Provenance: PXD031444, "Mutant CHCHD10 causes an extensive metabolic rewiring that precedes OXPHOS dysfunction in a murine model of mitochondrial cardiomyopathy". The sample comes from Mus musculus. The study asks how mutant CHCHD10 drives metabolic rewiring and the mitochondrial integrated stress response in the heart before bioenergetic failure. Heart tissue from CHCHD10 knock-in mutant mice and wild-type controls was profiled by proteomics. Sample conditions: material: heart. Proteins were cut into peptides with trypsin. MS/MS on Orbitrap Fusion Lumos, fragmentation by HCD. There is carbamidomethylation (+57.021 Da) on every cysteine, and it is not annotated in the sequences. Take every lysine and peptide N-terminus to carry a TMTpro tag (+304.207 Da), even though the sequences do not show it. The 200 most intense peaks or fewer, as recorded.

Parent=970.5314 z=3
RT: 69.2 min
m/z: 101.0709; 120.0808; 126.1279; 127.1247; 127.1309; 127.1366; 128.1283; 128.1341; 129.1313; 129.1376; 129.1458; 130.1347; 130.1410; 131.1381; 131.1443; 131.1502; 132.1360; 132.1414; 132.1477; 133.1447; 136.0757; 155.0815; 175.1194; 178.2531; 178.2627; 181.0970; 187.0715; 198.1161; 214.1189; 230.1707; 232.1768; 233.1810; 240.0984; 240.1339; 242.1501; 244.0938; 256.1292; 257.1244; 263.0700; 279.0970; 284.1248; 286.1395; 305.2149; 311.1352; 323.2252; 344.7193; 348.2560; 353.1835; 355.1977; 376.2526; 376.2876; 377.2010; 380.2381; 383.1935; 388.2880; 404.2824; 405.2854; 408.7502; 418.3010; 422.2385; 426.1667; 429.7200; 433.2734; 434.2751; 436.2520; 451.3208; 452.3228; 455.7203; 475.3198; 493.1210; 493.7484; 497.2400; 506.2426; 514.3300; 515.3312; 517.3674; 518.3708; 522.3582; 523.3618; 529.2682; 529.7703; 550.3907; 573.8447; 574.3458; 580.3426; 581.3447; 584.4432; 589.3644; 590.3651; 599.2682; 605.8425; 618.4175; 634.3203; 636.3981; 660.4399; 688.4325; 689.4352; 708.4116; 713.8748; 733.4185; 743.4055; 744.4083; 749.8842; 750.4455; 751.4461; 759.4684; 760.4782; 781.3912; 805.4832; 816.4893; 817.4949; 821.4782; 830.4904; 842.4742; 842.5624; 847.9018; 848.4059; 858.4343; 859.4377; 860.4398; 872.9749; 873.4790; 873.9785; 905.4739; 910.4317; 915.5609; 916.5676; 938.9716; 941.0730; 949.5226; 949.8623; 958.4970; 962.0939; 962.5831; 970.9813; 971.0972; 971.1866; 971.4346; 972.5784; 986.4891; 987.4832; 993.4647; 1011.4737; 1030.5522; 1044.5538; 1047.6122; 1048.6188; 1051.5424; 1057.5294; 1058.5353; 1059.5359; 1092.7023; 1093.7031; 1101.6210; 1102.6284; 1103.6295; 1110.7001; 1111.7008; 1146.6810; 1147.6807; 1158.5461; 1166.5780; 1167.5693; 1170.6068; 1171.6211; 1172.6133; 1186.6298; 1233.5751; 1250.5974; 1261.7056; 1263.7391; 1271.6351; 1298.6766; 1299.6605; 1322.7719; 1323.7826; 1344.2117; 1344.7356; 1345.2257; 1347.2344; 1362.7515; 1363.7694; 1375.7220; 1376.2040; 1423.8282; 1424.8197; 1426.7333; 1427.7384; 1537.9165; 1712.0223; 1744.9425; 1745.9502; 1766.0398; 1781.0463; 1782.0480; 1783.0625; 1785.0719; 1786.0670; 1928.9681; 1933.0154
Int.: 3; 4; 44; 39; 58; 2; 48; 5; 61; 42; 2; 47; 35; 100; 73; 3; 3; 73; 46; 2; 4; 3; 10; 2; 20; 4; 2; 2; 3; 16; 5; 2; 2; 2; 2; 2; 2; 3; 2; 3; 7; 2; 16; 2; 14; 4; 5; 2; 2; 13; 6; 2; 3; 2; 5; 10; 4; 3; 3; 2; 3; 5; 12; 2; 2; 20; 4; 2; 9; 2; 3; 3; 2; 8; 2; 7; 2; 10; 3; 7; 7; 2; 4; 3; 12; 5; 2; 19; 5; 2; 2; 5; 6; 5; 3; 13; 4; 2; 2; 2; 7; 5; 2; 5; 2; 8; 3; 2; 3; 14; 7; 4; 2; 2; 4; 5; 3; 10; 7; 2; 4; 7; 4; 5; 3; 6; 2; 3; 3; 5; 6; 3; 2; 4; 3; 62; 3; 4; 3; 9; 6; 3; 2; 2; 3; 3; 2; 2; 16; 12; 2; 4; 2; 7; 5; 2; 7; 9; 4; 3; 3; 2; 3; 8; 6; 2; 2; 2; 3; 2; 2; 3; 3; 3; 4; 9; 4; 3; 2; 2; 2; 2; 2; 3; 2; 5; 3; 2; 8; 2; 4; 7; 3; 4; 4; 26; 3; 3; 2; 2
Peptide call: AVNVAGVGEPGEVTDVIEM(ox)KDR, probability 90%
Mods: oxidation on M19
Monoisotopic mass: 2908.5461 Da
Precursor mass error: +9.0 ppm
Share of listed intensity explained: 55%
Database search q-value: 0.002
From protein: Titin (Ttn, A2ASS6)
Location: 18286-18307
Protein's organism: Mus musculus
Neutral mass: 2908.572 Da
Peak identities: {"126.1279": "reporter", "127.1247": "reporter", "127.1309": "reporter", "127.1366": "reporter", "128.1283": "reporter", "128.1341": "reporter", "129.1313": "reporter", "129.1376": "reporter", "129.1458": "reporter", "130.1347": "reporter", "130.1410": "reporter", "131.1381": "reporter", "131.1443": "reporter", "131.1502": "reporter", "132.1360": "reporter", "132.1414": "reporter", "132.1477": "reporter", "133.1447": "reporter", "175.1194": "y(1)", "305.2149": "tag ion", "348.2560": "a(1)", "376.2526": "b(1)", "475.3198": "b(2)", "573.8447": "y(7)-CH4SO²⁺", "574.3458": "y(7)-CH4SO²⁺ iso1", "589.3644": "b(3)", "590.3651": "b(3) iso1", "605.8425": "y(7)²⁺", "660.4399": "a(4)", "688.4325": "b(4)", "689.4352": "b(4) iso1", "713.8748": "y(9)²⁺", "759.4684": "b(5)", "760.4782": "b(5) iso1", "805.4832": "y(4)-CH4SO", "816.4893": "b(6)", "817.4949": "b(6) iso1", "915.5609": "b(7)", "916.5676": "b(7) iso1", "972.5784": "b(8)", "1047.6122": "y(6)-CH4SO", "1048.6188": "y(6)-CH4SO iso1", "1101.6210": "b(9)", "1102.6284": "b(9) iso1", "1103.6295": "b(9) iso2", "1146.6810": "y(7)-CH4SO", "1147.6807": "y(7)-CH4SO iso1", "1261.7056": "y(8)-CH4SO", "1362.7515": "y(9)-CH4SO", "1744.9425": "y(13)-CH4SO", "1745.9502": "y(13)-CH4SO iso1"}
Probably mixed in: QFYDQALQQAVM(ox)DDDANNAK [z=3] - y(1) 451.3208, y(2) 522.3582, b(2) 580.3426, y(3) 636.3981, b(3) 743.4055, y(4) 750.4455, y(5) 821.4782, b(4) 858.4343, b(5) 986.4891, b(6) 1057.5294, b(7) 1170.6068, b(8) 1298.6766, b(9) 1426.7333